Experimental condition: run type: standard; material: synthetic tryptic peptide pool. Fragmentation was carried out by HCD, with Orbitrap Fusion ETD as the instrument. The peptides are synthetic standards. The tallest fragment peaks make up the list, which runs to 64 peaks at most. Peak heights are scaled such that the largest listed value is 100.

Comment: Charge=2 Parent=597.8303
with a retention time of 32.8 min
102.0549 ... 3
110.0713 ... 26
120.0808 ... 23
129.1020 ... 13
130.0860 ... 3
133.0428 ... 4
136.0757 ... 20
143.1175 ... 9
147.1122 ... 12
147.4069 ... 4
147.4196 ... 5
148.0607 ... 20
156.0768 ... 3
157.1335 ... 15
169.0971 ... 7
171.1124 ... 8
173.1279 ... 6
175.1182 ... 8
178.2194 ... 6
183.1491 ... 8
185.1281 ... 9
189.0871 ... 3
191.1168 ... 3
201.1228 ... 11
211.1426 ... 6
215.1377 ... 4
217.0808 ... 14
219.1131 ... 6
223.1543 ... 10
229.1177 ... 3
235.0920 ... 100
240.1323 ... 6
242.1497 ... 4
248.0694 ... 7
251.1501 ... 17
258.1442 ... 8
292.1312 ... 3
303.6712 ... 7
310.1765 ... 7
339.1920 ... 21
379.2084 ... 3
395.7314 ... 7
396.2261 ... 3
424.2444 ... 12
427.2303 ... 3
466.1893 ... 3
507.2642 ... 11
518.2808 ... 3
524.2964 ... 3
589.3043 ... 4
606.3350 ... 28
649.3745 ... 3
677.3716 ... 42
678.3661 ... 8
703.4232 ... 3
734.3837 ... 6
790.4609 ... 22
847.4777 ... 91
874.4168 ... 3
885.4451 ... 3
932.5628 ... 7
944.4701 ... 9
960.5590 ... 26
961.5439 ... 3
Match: HIQQVALGISE (confidence 99%)
Chemical formula: C52H87N15O17
Error: +4.7 ppm
Intensity explained: 75%
Cleavages seen: 9 of 10
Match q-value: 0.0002
Measured neutral mass: 1193.646 Da
Stretches of unproven order: H1-I2
Assigned peaks:
| m/z | ion |
|---|---|
| 235.0920 | y2 |
| 847.4777 | b8 |
| 677.3716 | b6 |
| 606.3350 | b5 |
| 110.0713 | imm. H |
| 960.5590 | b9 |
| 790.4609 | b7 |
| 339.1920 | b6++ |
| 148.0607 | y1 |
| 251.1501 | b2 |
| 157.1335 | int(AL-CO) |
| 217.0808 | y2-H2O |
| 424.2444 | b8++ |
| 201.1228 | int(IS) |
| 507.2642 | b4 |
| 223.1543 | a2 |
| 185.1281 | int(AL) |
| 143.1175 | int(VA-CO) |
| 678.3661 | b6 13C |
| 171.1124 | int(VA) |
| 258.1442 | int(GIS) |
| 395.7314 | b7++ |
| 932.5628 | a9 |
| 303.6712 | b5++ |
| 240.1323 | int(GIS-H2O) |
| 173.1279 | int(IS-CO) |
| 242.1497 | int(IQ) |
| 524.2964 | b10++ |
| 649.3745 | a6 |
| 102.0549 | imm. E |
| 379.2084 | b3 |
| 518.2808 | y5 |
| 396.2261 | b7++ 13C |
| 427.2303 | int(QQVA) |